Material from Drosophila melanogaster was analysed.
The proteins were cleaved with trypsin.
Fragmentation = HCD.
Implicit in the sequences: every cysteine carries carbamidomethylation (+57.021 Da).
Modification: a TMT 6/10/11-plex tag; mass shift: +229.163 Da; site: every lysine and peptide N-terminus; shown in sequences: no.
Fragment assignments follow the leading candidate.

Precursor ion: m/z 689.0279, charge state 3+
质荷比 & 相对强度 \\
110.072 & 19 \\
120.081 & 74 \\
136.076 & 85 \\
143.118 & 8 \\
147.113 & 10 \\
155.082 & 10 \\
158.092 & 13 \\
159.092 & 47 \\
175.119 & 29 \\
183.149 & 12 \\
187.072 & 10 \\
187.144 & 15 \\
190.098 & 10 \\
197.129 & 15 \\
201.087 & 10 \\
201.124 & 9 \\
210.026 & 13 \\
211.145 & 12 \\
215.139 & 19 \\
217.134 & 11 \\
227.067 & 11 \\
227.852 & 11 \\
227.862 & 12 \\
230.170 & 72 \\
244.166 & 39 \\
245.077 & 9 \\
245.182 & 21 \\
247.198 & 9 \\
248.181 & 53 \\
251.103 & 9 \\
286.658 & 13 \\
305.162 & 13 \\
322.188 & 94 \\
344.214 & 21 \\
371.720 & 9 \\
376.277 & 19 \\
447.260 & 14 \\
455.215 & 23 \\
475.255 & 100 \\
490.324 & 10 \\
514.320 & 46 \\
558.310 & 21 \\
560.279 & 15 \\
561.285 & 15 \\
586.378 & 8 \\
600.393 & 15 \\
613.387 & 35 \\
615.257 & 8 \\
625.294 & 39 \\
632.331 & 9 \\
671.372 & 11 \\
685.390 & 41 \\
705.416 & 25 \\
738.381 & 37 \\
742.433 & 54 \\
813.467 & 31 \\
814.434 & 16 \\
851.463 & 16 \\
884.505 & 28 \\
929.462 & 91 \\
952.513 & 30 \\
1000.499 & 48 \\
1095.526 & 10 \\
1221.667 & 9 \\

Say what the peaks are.
| m/z | ion |
|---|---|
| 175.12 | y1 |
| 322.19 | y2 |
| 625.29 | y5 |
| 738.38 | y6 |
| 851.46 | y7 |
| 952.51 | y8 |
| 344.21 | b1 |
| 475.26 | b2 |
| 685.39 | b4 |
| 814.43 | b5 |
| 929.46 | b6 |
| 1000.50 | b7 |
| 158.09 | y1-NH3 |
| 305.16 | y2-NH3 |
| 447.26 | a2 |
| 183.15 | PL-CO internal |
| 187.07 | DA internal |
| 187.14 | IT-CO internal |
| 197.13 | IT-H2O internal |
| 201.12 | IS internal |
| 211.15 | PL internal |
| 215.14 | IT internal |
| 227.07 | ED-H2O internal |
| 245.08 | ED internal |
| 455.22 | PLED internal |
| 120.08 | F immonium |
| 230.17 | tag ion |

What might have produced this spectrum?
NMPLEDAITLISTDFR
Assignment confidence: highly likely

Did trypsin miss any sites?
Zero.

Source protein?
HL05936p (Neos, Q7KLX0), residues 223 to 238.